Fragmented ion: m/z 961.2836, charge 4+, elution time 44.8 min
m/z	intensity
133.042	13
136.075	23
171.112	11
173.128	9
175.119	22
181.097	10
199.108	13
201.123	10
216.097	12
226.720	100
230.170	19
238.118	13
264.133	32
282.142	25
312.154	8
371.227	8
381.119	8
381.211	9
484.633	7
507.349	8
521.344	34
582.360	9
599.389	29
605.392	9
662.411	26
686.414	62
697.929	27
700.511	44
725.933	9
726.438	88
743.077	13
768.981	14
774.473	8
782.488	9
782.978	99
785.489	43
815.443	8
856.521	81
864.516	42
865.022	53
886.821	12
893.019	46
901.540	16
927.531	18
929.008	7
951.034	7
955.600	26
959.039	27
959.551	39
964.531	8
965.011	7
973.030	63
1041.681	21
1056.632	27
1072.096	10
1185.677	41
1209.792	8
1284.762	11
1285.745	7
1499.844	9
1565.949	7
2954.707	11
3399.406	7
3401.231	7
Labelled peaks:
782.98,b11++
726.44,b10++
856.52,y8
973.03,b14++
686.41,y6
865.02,b12++ isotope
893.02,b13++
700.51,b2
785.49,y7
864.52,b12++
1185.68,y11
521.34,b5++
599.39,y5
697.93,b9++
1056.63,y10
955.60,y9
662.41,b8++
136.08,immonium Y
175.12,y1
1041.68,b5
230.17,whole tag
199.11,internal PT
133.04,immonium C(cam)
216.10,internal TN
171.11,internal GL
1284.76,y12
181.10,internal PT-H2O
1072.10,b16++
201.12,internal TV
173.13,internal TV-CO
582.36,y5-NH3
1499.84,y14
605.39,b7++
1209.79,b7
964.53,b14-NH3++
371.23,internal TVAV
381.12,internal YGC(cam)
774.47,b11-NH3++
1285.75,y12 isotope
Proposed peptides:
  (tmt)-LK(tmt)PPFPANAGLYGC(cam)PTTVTNVETVAVSPTILR	0.99
Mods: a TMT 6/10/11-plex tag on the N-terminus, a TMT 6/10/11-plex tag on K2 and carbamidomethylation on C14
Formula: C169[13C]8H287N41[15N]2O49S
Monoisotopic mass: 3841.1218 Da
Share of listed intensity explained: 72%
Bond coverage: 21 of 31
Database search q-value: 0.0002
Taxon: Arabidopsis thaliana
Precursor neutral mass: 3841.105 Da
Order taken from the database: L1-K2, P3-F5, P6-A7, P15-T16, T17-V18, T19-N20, P28-L31

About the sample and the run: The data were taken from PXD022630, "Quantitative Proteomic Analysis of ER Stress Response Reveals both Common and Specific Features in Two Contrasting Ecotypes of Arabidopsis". Organism(s): Arabidopsis thaliana. Sample details: material: whole seedlings. Enzyme: trypsin. Fragmentation: HCD; instrument: Q Exactive.